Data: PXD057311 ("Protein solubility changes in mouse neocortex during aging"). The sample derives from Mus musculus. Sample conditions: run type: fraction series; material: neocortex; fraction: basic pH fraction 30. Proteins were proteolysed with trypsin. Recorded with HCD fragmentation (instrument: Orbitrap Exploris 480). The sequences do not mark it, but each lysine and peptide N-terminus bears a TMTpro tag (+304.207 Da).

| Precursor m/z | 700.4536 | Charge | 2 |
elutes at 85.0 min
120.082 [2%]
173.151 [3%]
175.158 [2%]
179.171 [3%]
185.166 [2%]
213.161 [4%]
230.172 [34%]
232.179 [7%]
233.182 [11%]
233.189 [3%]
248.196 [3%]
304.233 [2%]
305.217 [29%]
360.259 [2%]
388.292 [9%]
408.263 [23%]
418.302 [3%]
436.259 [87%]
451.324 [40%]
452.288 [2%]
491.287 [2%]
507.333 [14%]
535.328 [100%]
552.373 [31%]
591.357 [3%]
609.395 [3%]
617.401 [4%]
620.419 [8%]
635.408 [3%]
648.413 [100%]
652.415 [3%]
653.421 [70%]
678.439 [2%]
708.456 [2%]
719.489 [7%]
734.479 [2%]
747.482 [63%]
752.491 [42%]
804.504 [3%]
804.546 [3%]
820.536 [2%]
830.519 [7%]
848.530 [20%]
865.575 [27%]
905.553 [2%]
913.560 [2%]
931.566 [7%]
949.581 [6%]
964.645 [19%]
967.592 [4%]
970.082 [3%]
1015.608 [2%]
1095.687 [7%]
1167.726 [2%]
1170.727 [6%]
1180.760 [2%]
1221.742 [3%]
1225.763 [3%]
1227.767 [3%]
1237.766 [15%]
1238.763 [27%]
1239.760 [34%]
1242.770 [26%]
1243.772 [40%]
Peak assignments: 451.324 [y1 +K] | 552.373 [y2 +T] | 653.421 [y3 +T] | 752.491 [y4 +V] | 865.575 [y5 +I] | 964.645 [y6 +V] | 436.259 [b1 +M] | 535.328 [b2 +V] | 648.413 [b3 +I] | 747.482 [b4 +V] | 848.530 [b5 +T] | 949.581 [b6 +T] | 635.408 [y3-H2O] | 734.479 [y4-H2O] | 830.519 [b5-H2O] | 931.566 [b6-H2O] | 408.263 [a1] | 507.333 [a2] | 620.419 [a3] | 719.489 [a4] | 820.536 [a5] | 185.166 [internal VI-CO] | 213.161 [internal VI] | 305.217 [whole tag]
Sequence: MVIVTTK
Confidence: confident
Other possibilities: none
PTMs: only the fixed ones | Monoisotopic mass: 1398.8766 Da | Error: +11.5 ppm | Intensity explained: 71% | Cleavages seen: 6 of 6 | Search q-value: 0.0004 | Species: Mus musculus | Precursor neutral mass: 1398.893 Da